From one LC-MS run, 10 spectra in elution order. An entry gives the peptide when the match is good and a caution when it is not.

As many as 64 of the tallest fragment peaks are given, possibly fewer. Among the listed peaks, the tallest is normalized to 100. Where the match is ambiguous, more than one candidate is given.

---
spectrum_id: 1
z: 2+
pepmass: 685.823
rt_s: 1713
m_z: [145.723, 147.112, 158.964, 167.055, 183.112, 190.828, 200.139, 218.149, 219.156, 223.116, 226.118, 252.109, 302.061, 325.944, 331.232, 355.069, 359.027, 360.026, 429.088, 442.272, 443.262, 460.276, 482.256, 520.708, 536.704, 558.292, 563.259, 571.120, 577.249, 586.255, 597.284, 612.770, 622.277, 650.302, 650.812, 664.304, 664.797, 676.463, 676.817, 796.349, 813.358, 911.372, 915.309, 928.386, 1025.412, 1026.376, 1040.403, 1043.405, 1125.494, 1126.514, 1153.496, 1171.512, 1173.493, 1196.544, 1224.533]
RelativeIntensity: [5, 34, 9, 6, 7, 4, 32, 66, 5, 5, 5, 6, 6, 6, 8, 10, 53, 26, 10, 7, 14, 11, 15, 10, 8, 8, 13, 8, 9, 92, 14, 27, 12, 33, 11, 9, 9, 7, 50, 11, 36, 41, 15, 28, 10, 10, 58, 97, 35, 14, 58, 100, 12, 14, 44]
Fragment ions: y1 +K 147.112 | y2 +A 218.149 | y3 +I 331.232 | y4 +E 460.276 | y5 +D(+21.98) 597.284 | y7 +TD 813.358 | y8 +D 928.386 | y9 +D 1043.405 | y10 +K 1171.512 | y10++ 586.255 | y11++ +K 650.302 | b2 +AK 200.139 | b4 +KD 443.262 | b5 +D 558.292 | b8 +TDD(+21.98) 911.372 | b9 +E 1040.403 | b9++ 520.708 | b10 +I 1153.496 | b10++ 577.249 | b11 +A 1224.533 | b11++ 612.770 | y9-H2O 1025.412 | y9-NH3 1026.376 | b2-NH3 183.112 | a10 1125.494 | a11 1196.544 | precursor-H2O++ 676.817
Leading candidate: AKKDDTDDEIAK, carrying a sodium ion in place of a proton (+21.982 Da) at an undetermined site (confidence 0.90)
Source protein: Calnexin (Canx, P35565) | Residues: 89-100

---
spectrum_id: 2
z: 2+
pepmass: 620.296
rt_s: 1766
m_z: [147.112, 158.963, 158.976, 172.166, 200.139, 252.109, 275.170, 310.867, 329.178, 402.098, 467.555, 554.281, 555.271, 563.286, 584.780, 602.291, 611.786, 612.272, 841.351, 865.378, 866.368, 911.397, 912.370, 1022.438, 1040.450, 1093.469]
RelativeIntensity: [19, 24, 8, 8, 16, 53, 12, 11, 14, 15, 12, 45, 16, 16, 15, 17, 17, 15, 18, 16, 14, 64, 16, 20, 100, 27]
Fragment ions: y1 +K 147.112 | y8 911.397 | y9 +E 1040.450 | y10++ +K 584.780 | b2 +AK 200.139 | b3 +E 329.178 | b8 865.378 | b10 +VE 1093.469 | y9-H2O 1022.438 | precursor-NH3++ 611.786
Leading candidate: AKEAAEQDVEK and a sodium ion in place of a proton (+21.982 Da), position not fixed by the fragments (confidence 0.90)

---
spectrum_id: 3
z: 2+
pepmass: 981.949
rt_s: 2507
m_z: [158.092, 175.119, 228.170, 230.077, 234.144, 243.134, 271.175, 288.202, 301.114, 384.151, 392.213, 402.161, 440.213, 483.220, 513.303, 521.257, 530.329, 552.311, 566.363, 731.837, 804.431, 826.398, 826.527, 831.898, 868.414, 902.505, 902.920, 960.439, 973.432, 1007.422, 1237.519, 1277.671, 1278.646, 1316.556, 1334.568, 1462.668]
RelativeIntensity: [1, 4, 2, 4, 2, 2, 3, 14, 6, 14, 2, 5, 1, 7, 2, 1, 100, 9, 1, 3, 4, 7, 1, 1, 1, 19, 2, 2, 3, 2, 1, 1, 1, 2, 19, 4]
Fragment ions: y2 +SK 234.144 | y4 +SA 392.213 | y5 +E 521.257 | y9 1007.422 | y11 +TE 1237.519 | y12 +P 1334.568 | y13 +K 1462.668 | y13++ 731.837 | y15++ +TV 831.898 | b2 +(+43.01)-DA 230.077 | b3 +A 301.114 | b4 +T 402.161 | y12-H2O 1316.556 | b4-H2O 384.151 | b5-H2O 483.220 | precursor-NH3++ 973.432
Leading candidate: (+43.01)-DAATVKPTENNEEESASK (confidence 0.90)
Chemical formula: C78H127N23O36 | Monoisotopic mass: 1961.8814 Da | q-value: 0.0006

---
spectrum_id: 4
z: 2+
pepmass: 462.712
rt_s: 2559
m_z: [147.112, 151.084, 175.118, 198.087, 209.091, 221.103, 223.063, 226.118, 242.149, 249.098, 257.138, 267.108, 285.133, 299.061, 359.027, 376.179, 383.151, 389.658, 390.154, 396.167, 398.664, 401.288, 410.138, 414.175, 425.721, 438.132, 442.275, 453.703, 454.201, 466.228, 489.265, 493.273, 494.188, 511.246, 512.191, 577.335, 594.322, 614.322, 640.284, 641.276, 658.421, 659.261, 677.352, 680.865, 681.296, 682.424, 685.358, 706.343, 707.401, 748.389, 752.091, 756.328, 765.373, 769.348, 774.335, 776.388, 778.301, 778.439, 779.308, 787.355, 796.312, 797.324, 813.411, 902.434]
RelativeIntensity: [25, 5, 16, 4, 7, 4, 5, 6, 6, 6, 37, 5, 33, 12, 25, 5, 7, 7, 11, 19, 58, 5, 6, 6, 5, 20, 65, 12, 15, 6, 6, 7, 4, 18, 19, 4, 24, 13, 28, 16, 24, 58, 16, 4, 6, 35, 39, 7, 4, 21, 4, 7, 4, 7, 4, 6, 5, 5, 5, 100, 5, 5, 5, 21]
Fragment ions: y1 +K 147.112 | y4 +GGD 376.179 | y5 +L 489.265 | y6 +E(+21.98) 640.284 | y7 +F 787.355 | b2 +HF 285.133 | b7 778.301 | b7++ 389.658 | y7-H2O 769.348 | a2 257.138 | precursor-H2O++ 453.703 | precursor-NH3++ 454.201
Leading candidate: HFELGGDK plus a sodium ion in place of a proton (+21.982 Da), site not determined (confidence 0.90)

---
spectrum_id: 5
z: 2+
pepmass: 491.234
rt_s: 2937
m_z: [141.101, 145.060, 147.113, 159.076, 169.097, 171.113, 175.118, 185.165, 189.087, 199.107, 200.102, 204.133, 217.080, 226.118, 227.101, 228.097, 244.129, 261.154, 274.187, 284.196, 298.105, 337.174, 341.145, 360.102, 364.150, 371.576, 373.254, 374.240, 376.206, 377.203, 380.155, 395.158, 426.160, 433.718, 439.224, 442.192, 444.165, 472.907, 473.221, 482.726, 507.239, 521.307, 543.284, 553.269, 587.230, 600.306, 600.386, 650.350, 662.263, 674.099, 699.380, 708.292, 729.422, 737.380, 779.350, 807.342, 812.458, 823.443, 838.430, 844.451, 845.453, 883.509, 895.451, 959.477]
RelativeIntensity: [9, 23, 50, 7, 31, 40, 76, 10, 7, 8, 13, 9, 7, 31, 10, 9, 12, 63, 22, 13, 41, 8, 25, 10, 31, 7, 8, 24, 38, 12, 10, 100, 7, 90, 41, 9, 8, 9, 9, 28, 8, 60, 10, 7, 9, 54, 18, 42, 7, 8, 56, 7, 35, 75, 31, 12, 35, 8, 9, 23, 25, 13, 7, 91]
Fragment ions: y1 +R 175.118 | y2 +V 274.187 | y3 +V 373.254 | y5 +VQ 600.386 | y6 +E 729.422 | y7 +D 844.451 | b7 807.342 | a7 779.350 | precursor-NH3++ 482.726 | y7 13C 845.453
Leading candidate: DDEVQVVR plus a sodium ion in place of a proton (+21.982 Da), site not determined (confidence 0.40)

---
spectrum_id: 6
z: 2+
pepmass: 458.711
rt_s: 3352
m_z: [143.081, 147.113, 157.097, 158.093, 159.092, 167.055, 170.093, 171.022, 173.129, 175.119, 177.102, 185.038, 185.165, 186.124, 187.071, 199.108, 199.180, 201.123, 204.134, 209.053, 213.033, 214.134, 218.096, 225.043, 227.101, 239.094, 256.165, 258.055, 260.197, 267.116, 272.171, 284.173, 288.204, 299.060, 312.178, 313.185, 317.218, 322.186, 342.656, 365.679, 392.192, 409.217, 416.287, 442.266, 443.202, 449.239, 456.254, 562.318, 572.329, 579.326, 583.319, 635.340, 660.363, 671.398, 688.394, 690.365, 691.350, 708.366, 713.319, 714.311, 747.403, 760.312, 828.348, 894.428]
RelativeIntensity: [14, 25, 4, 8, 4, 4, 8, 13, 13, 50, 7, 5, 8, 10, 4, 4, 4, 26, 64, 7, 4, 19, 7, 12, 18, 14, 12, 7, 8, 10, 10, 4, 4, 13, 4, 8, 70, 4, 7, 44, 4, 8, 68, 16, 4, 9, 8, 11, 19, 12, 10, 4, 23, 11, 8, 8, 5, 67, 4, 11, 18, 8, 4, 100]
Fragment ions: y1 +R 175.119 | y2 +F 322.186 | y3 +S 409.217 | y5 +GI 579.326 | y6 +E 708.366 | b2 +AD(+21.98) 209.053 | y1-NH3 158.093 | y3-NH3 392.192 | y6-H2O 690.365 | y6-NH3 691.350 | y7-NH3 828.348
Leading candidate: ADEGISFR plus a sodium ion in place of a proton (+21.982 Da), site not determined (confidence 0.90)

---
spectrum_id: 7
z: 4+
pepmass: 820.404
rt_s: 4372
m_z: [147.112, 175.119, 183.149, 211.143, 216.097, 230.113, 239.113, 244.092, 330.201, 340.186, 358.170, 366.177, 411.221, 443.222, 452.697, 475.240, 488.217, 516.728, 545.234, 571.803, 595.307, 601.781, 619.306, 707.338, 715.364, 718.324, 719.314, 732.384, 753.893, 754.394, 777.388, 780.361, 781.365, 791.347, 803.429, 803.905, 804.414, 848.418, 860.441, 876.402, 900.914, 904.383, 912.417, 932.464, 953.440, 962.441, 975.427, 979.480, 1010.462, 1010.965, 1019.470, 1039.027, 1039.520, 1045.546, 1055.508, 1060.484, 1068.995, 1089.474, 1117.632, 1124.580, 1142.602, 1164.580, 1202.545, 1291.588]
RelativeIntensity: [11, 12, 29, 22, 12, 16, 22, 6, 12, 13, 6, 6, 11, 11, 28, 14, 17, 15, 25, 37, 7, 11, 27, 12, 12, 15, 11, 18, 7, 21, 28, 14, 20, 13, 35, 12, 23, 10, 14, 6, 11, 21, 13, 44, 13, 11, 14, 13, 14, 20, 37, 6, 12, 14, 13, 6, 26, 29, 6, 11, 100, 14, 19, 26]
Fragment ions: -
Leading candidate: no confident match

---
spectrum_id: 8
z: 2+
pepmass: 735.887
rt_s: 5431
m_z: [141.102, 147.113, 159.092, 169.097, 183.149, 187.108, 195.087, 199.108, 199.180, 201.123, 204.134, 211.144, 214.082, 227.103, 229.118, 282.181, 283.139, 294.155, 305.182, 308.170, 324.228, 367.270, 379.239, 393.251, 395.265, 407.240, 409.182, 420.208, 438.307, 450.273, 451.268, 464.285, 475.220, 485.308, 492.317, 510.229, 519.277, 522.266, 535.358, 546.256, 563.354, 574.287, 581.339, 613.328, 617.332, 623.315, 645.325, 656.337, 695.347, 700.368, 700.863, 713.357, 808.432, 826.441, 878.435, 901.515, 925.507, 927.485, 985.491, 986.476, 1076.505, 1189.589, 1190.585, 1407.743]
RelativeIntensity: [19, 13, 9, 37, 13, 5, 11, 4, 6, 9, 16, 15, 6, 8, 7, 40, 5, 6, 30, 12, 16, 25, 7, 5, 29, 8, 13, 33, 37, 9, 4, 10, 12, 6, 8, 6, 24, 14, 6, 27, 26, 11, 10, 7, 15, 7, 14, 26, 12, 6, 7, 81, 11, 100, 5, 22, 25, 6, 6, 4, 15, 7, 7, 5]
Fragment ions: y1 +K 147.113 | y2 +G 204.134 | y3 +T 305.182 | y4 +D 420.208 | y5 +V 519.277 | y6 +H 656.337 | y7 +G 713.357 | y8 +L 826.441 | y9 +V 925.507 | y10 +C(+47.98) 1076.505 | y11 +I 1189.589 | y13++ +PI 700.368 | b2 +AP 169.097 | b3 +I 282.181 | b4 +I 395.265 | b5 +C(+47.98) 546.256 | b6 +V 645.325 | y2-NH3 187.108 | y7-H2O 695.347 | y8-H2O 808.432 | a2 141.102 | a4 367.270 | a6 617.332 | PI-CO internal 183.149 | GH internal 195.087 | PI internal 211.144 | GHV internal 294.155 | LGH internal 308.170 | PII internal 324.228 | VLGH internal 407.240 | GHVD internal 409.182 | PIIC(+47.98) internal 475.220 | PIIC(+47.98)V internal 574.287 | y11 13C 1190.585
Leading candidate: APIIC(+47.98)VLGHVDTGK (confidence 0.90)
Chemical formula: C63H107N17O21S | Monoisotopic mass: 1469.7548 Da | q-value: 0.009

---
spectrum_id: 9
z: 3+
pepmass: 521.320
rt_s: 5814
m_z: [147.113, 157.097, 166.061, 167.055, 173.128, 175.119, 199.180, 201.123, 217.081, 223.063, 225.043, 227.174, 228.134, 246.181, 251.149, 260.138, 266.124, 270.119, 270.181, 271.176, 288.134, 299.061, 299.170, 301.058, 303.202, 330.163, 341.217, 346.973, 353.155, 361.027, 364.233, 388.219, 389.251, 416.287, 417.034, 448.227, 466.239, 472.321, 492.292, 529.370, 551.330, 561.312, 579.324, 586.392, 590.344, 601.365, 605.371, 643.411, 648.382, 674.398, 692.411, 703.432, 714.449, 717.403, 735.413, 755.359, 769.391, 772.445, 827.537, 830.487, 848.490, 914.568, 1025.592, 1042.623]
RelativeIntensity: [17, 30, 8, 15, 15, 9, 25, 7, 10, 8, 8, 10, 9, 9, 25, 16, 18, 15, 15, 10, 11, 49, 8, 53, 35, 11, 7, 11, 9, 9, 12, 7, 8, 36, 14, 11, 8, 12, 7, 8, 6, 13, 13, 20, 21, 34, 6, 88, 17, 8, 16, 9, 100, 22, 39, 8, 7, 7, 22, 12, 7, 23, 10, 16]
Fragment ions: y1 +K 147.113 | y2 +V 246.181 | y3 +G 303.202 | y4 +I 416.287 | y5 +I 529.370 | y6 +G 586.392 | y7 +G 643.411 | y8 +A 714.449 | y9 +L 827.537 | y10 +S 914.568 | y11 +Q 1042.623 | y12++ +H 590.344 | y14++ +LI 703.432 | b1 +(+43.01)-L 157.097 | b2 +L 270.181 | b5 +IHQ 648.382 | b6 +S 735.413 | b7 +L 848.490 | y11-NH3 1025.592 | b6-H2O 717.403 | b7-H2O 830.487 | SL-CO internal 173.128 | LI-CO internal 199.180 | SL internal 201.123 | LI internal 227.174 | GGI internal 228.134 | IH internal 251.149 | HQ internal 266.124 | LAGG internal 299.170 | GGII internal 341.217 | HQS internal 353.155 | LIH internal 364.233 | IHQS internal 466.239 | LIHQ internal 492.292
Leading candidate: (+43.01)-LLIHQSLAGGIIGVK (confidence 0.85)
Chemical formula: C71H124N20O19 | Monoisotopic mass: 1560.9352 Da | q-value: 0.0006

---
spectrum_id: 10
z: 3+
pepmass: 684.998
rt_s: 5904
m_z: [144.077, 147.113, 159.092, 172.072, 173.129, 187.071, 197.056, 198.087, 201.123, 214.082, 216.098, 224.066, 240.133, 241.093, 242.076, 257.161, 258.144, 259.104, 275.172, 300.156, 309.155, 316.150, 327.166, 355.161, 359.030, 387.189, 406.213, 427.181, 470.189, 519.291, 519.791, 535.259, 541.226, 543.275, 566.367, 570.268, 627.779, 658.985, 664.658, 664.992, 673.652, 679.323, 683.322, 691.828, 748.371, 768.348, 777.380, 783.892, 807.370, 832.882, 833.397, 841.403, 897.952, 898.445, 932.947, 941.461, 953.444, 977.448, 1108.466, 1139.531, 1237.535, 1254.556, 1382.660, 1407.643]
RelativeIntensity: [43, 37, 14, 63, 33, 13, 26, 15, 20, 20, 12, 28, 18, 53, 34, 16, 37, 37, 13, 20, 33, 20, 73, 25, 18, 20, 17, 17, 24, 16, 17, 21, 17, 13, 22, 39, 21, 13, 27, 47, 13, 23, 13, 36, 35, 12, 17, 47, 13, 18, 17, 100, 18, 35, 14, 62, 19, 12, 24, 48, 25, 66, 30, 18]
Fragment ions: y1 +K 147.113 | y2 +Q 275.172 | y3 +M 406.213 | y4 +E 535.259 | y7 +FRD 953.444 | y8 +W 1139.531 | y8++ 570.268 | y9 +D 1254.556 | y9++ 627.779 | y10 +K 1382.660 | y10++ 691.828 | y11++ +L 748.371 | y12++ +A 783.892 | y13++ +D 841.403 | y14++ +I 897.952 | y15++ +S 941.461 | b1 +(+43.01)-Q 172.072 | b2 +S 259.104 | y2-H2O 257.161 | y2-NH3 258.144 | y9-NH3 1237.535 | y10-NH3++ 683.322 | y13-NH3++ 832.882 | y15-NH3++ 932.947 | b2-H2O 241.093 | b2-NH3 242.076 | b3-NH3 355.161 | b4-NH3 470.189 | b5-NH3 541.226 | a1 144.077 | precursor-NH3+++ 679.323 | SI-CO internal 173.129 | DA internal 187.071 | SI internal 201.123 | IDA internal 300.156 | SID internal 316.150 | SIDA internal 387.189 | imm. W 159.092
Leading candidate: (+43.01)-QSIDALKDWFRDEMQK (confidence 0.70)

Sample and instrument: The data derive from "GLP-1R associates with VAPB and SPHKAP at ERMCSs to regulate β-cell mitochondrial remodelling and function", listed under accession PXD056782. The material is from Rattus norvegicus. The study asks how the activated GLP-1 receptor in pancreatic beta cells links to mitochondrial remodelling. Anti-FLAG co-immunoprecipitates from rat INS-1 832/3 cells stably expressing SNAP/FLAG-tagged human GLP-1R were analysed by label-free LC-MS/MS to define receptor interactors under vehicle versus brief agonist stimulation. The peptides come from proteins digested with trypsin. Recorded with HCD fragmentation (instrument: Q Exactive).